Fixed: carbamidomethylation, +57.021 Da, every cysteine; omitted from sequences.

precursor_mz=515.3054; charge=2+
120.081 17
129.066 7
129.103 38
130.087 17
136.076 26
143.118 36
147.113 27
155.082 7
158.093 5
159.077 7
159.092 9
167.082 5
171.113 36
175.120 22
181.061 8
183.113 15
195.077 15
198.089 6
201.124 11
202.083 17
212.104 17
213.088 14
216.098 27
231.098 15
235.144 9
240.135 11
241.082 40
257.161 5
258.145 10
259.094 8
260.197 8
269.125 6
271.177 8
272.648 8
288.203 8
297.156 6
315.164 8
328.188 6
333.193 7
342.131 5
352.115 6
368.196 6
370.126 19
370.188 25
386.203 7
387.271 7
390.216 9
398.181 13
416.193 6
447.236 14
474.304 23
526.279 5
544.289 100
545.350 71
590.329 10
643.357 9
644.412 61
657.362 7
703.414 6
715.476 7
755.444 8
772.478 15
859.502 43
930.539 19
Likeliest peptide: VASQVASVLR
Probability: 0.99
Modifications: none; Chemical formula: C44H80N14O14; Bond coverage: 8 of 9; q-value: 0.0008; Measured neutral mass: 1028.596 Da; Stretches of unproven order: V5-A6
Marked peaks: 143.118 a2; 158.093 y1-NH3; 171.113 b2; 175.120 y1; 240.135 b3-H2O; 258.145 b3; 271.177 y2-NH3; 288.203 y2; 297.156 int SQV-H2O; 315.164 int SQV; 368.196 b4-H2O; 386.203 b4; 387.271 y3; 474.304 y4; 644.412 y6; 755.444 y7-NH3; 772.478 y7; 859.502 y8; 930.539 y9

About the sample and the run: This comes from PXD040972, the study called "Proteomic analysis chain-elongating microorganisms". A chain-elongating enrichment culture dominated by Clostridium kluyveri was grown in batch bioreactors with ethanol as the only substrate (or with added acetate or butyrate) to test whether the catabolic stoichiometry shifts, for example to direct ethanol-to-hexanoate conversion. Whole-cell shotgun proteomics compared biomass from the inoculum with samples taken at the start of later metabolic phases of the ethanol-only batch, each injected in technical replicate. Conditions of this sample: organism: Clostridium kluyveri-dominated enrichment culture; material: cell pellet; medium: mineral medium. Proteins were digested with trypsin. The fragmentation method was HCD, and the measurements were made on Q Exactive.